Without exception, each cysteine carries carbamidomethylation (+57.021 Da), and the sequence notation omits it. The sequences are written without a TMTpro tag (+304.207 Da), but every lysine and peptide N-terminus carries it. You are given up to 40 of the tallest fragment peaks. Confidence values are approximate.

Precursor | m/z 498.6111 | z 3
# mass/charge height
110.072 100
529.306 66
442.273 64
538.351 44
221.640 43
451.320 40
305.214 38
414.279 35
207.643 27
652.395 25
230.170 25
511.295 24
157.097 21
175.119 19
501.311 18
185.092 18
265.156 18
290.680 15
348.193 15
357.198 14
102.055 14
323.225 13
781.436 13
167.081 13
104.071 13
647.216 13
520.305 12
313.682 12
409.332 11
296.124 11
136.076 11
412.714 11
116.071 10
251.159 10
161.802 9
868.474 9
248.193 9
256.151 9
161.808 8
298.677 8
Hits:
- HSPSENSK	0.99
Modifications: only the fixed ones | Chemical formula: C51[13C]14H106N14[15N]4O21 | Calculated mass: 1492.8131 Da | Intensity explained: 75% | Bonds covered: 7 of 7 | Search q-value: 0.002 | Protein: Oxygen-dependent coproporphyrinogen-III oxidase, mitochondrial (CPOX, P36551) | Organism: Homo sapiens | Order not fixed by the main ion series: none
Annotated peaks: 102.055 E immonium | 110.072 H immonium | 157.097 internal-SP-CO | 167.081 internal-SP-H2O | 185.092 internal-SP | 221.640 b1^2 | 256.151 b2-H2O^2 | 265.156 b2^2 | 305.214 intact tag | 313.682 b3^2 | 348.193 b4-H2O^2 | 357.198 b4^2 | 412.714 b5-H2O^2 | 414.279 a1 | 442.273 b1 | 451.320 y1 | 501.311 a2 | 511.295 b2-H2O | 529.306 b2 | 538.351 y2 | 652.395 y3 | 781.436 y4 | 868.474 y5

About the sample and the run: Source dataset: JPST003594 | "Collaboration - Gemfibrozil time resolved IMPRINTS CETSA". The sample derives from Homo sapiens. Experimental condition: strain: PC3; fraction: 7. The proteins underwent trypsin digestion. Instrument used: Q Exactive. Fragmentation used: HCD.